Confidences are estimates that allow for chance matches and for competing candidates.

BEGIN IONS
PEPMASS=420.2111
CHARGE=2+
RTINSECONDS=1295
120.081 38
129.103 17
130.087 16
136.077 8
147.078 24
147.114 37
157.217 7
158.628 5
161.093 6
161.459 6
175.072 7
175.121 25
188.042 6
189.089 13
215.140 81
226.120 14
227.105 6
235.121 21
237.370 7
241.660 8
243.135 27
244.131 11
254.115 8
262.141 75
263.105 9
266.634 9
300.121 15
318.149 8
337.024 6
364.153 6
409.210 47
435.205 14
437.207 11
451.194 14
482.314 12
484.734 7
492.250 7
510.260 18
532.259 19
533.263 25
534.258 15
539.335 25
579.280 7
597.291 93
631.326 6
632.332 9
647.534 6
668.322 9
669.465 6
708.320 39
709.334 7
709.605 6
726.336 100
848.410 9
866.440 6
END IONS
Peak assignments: [(120.08, "Imm-F"), (129.10, "y1-H2O+"), (130.09, "y1-NH3+"), (147.11, "y1+"), (161.09, "internal ST-CO"), (189.09, "internal ST"), (215.14, "a2+"), (243.14, "b2+"), (244.13, "y2-H2O+"), (262.14, "y2+"), (263.11, "internal FD"), (364.15, "internal TFD"), (409.21, "y3+"), (492.25, "y4-H2O+"), (510.26, "y4+"), (579.28, "y5-H2O+"), (597.29, "y5+"), (708.32, "y6-H2O+"), (726.34, "y6+")]
Interpretation: IESTFDK, probability 99%
Formula: C37H58N8O14; Calculated mass: 838.4072 Da; Matched intensity: 62%; Cleavages seen: 6 of 6; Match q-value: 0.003; Observed mass: 838.408 Da; Order taken from the database: none

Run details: For digestion, trypsin was used. The instrument in this experiment was Orbitrap Exploris 480; ions were fragmented by HCD.